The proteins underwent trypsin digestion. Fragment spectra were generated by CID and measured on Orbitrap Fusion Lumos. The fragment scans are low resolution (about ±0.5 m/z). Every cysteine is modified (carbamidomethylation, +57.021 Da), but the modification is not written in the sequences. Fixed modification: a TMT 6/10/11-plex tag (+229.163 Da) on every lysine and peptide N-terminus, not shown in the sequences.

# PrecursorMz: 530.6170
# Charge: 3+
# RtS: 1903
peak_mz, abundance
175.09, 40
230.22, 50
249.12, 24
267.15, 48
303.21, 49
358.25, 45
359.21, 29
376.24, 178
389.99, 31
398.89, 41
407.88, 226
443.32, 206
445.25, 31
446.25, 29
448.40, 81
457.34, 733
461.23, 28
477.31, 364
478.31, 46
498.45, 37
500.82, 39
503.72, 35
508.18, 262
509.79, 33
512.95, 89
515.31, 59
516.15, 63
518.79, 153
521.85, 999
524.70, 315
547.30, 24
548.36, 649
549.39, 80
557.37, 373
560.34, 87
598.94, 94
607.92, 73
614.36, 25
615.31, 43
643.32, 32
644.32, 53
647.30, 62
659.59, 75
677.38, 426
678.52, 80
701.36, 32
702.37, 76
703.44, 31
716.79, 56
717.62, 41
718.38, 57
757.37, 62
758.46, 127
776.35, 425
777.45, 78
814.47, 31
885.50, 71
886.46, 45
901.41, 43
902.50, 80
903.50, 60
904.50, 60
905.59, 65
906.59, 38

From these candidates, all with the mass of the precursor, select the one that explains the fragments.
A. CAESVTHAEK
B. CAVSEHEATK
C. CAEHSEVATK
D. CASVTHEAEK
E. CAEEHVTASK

B fits best.

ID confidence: very high
Ion assignments: 376.24: y1 +K | 477.31: y2 +T | 548.36: y3 +A | 677.38: y4 +E | 814.47: y5 +H | 407.88: y5 2+ | 461.23: b2 +CA | 560.34: b3 +V | 647.30: b4 +S | 776.35: b5 +E | 457.34: b6 2+ +H | 521.85: b7 2+ +E | 557.37: b8 2+ +A | 607.92: b9 2+ +T | 358.25: y1-H2O | 448.40: b6-H2O 2+ | 512.95: b7-H2O 2+ | 598.94: b9-H2O 2+ | 524.70: p-H2O 3+ | 478.31: y2 isotope | 549.39: y3 isotope | 678.52: y4 isotope | 777.45: b5 isotope